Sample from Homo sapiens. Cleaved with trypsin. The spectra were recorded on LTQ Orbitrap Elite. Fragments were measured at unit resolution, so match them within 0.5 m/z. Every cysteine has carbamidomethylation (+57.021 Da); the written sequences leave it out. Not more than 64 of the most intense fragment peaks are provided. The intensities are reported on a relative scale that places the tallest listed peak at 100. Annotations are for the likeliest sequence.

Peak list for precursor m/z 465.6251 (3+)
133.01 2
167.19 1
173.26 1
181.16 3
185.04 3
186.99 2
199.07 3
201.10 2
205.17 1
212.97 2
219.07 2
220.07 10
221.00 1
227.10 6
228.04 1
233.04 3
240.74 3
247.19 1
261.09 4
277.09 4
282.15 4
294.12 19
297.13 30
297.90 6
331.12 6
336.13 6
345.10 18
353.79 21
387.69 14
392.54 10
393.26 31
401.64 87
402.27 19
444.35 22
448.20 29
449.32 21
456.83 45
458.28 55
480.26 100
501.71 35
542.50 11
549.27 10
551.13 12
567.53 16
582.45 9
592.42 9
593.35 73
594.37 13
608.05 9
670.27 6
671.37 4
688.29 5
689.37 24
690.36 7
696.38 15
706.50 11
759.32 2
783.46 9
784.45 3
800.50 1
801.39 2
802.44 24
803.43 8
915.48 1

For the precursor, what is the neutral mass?
It is 1393.853 Da, since (m/z − 1.00728) × 3 gives that value.

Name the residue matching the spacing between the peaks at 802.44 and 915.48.
Gap 113.04: leucine or isoleucine (L/I), residue mass 113.08.

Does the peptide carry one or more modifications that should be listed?
Yes, record a SILAC label on K2 and a heavy SILAC label on R13.

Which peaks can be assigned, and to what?
mz,ion
181.16,y1+ +R[Label:13C(6)]
294.12,y2+ +I
393.26,y3+ +V
480.26,y4+ +S
240.74,y4++
593.35,y5+ +I
297.13,y5++
706.50,y6+ +L
353.79,y6++
220.07,b2+ +SK[Label:2H(4)]
689.37,b7+
802.44,b8+ +L
401.64,b8++
915.48,b9+ +I
458.28,b9++
501.71,b10++ +S
551.13,b11++ +V
608.05,b12++ +I
277.09,y2-NH3+
336.13,b7-H2O++
542.50,b11-H2O++
594.37,y5+ 13C
690.36,b7+ 13C
803.43,b8+ 13C

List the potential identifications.
SK[Label:2H(4)]DPSGLLISVIR[Label:13C(6)] [99%]

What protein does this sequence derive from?
Exocyst complex component 4 (EXOC4, Q96A65), residues 17 to 29.

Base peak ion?
That peak, m/z 480.26, is y4+: the last 4 residues (SVIR), charge 1+.